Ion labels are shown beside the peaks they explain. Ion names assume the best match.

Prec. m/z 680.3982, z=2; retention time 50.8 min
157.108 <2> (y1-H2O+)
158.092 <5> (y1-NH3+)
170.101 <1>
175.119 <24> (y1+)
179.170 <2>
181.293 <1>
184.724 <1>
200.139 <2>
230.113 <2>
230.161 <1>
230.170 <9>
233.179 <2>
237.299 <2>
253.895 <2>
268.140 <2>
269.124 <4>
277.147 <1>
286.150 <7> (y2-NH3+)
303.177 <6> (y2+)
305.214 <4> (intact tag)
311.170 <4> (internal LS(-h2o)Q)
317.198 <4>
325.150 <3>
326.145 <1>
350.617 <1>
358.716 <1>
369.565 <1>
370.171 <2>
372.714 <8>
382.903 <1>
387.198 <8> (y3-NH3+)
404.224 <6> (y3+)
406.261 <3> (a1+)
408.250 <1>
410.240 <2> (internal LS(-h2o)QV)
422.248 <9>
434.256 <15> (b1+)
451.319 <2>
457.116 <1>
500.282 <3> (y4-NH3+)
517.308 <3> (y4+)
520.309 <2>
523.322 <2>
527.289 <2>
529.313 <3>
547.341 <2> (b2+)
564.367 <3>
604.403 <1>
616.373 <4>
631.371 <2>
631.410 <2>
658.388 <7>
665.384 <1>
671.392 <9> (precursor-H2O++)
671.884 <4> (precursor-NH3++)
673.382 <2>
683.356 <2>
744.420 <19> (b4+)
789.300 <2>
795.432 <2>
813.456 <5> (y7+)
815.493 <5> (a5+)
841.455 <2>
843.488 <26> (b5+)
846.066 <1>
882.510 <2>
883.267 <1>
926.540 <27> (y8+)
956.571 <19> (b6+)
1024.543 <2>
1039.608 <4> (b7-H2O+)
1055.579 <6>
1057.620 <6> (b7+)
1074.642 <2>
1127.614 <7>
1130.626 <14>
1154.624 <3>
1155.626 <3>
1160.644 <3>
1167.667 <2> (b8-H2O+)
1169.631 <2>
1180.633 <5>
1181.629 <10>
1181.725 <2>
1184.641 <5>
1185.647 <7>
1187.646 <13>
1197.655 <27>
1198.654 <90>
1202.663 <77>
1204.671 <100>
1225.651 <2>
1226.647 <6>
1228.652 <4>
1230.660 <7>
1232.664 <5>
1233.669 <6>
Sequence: (tmtpro)-ELS(-h2o)QVLTQR
Probability: 80%
Precursor neutral mass: 1358.782 Da

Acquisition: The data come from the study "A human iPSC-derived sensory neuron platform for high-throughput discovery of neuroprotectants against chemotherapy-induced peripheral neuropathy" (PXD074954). Sample origin: Homo sapiens. SDS lysis, reduction/alkylation, methanol/chloroform precipitation, Lys-C/trypsin digestion, Fe-NTA phosphopeptide enrichment, TMTpro 18plex labelling, high-pH reversed-phase fractionation into 24 fractions, LC-MS/MS on Orbitrap Ascend. Conditions of this sample: run type: fraction series; extract: Fe-NTA phosphopeptide enrichment; fraction: 16. Enzyme: trypsin. The mass spectrometer used was Orbitrap Ascend, with HCD as the fragmentation method.